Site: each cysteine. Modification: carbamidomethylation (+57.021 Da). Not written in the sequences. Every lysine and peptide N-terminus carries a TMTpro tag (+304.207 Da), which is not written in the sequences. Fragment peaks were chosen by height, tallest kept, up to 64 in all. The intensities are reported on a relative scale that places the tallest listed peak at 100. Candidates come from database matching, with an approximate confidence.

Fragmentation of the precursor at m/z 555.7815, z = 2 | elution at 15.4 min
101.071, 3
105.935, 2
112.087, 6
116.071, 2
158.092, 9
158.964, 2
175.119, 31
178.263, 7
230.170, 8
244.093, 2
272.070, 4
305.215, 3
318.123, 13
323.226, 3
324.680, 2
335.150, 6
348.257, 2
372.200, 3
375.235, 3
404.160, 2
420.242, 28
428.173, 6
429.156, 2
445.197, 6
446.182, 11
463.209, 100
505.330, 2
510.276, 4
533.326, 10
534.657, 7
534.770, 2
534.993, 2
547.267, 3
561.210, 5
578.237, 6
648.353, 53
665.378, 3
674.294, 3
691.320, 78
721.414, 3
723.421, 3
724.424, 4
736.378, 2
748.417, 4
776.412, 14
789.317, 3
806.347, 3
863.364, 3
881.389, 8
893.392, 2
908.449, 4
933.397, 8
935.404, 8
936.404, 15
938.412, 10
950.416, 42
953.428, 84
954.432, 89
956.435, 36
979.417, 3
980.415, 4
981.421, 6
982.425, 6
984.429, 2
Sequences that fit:
1. DIDGACR	0.65
2. none of these	0.35
Observed mass: 1109.548 Da
Explained peaks:
- immonium R-NH3, 112.087
- y1-NH3, 158.092
- y1, 175.119
- internal-DGA, 244.093
- whole tag, 305.215
- y2-NH3, 318.123
- y2, 335.150
- b1, 420.242
- y4-H2O, 445.197
- y4-NH3, 446.182
- y4, 463.209
- a2, 505.330
- b2, 533.326
- parent-NH3²⁺, 547.267
- y5-NH3, 561.210
- y5, 578.237
- b3, 648.353
- y6-NH3, 674.294
- y6, 691.320
- a5, 748.417
- b5, 776.412

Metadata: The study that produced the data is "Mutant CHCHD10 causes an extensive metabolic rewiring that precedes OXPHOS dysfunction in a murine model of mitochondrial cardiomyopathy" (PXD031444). In terms of species, the sample is from Mus musculus. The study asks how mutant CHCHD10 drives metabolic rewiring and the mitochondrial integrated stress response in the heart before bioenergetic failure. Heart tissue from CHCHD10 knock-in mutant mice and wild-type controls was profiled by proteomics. The sample: material: heart. Digestion protease: trypsin. Acquisition details: instrument Orbitrap Fusion Lumos, fragmentation HCD.